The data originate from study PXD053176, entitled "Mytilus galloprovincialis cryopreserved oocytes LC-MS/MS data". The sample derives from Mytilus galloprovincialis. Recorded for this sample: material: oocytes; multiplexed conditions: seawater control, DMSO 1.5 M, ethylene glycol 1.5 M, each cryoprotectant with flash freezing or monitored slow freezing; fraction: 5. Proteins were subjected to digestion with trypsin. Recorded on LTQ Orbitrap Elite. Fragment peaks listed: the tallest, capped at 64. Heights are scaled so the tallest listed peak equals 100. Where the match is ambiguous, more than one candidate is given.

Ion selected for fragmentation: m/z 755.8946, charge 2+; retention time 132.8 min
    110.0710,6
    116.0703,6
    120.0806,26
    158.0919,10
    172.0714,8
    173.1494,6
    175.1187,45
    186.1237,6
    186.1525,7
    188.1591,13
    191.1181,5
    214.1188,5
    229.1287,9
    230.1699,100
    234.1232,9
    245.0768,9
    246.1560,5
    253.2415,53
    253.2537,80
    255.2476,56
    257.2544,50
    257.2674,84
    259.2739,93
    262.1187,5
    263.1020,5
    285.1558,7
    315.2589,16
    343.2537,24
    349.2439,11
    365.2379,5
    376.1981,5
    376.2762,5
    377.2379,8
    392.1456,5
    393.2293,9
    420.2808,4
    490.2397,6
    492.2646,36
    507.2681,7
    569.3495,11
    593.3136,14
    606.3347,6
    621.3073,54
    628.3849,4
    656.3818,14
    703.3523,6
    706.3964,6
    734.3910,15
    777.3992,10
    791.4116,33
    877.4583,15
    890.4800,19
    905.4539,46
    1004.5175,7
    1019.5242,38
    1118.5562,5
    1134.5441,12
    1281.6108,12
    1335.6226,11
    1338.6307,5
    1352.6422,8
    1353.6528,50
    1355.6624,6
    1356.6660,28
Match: [TMT6plex]-FDEIGNVNFAR
Assignment confidence: high, 99%
PTMs: a TMT 6/10/11-plex tag on the N-terminus; Error: -2.1 ppm; Share of listed intensity explained: 44%; Residues whose order the peaks leave open: none
Assignments: 230.1699: cleaved tag; 621.3073: b3; 905.4539: b6; 175.1187: y1; 1019.5242: y9; 492.2646: b2; 791.4116: b5; 120.0806: immonium F; 890.4800: y8; 877.4583: a6; 734.3910: b4; 593.3136: a3; 1134.5441: y10; 349.2439: a1; 158.0919: y1-NH3; 777.3992: y7; 229.1287: y2-NH3; 377.2379: b1; 1004.5175: b7; 285.1558: internal IGN; 507.2681: y4; 490.2397: y4-NH3; 606.3347: y5; 706.3964: a4; 703.3523: y6-NH3; 246.1560: y2; 1118.5562: b8; 376.1981: y3-NH3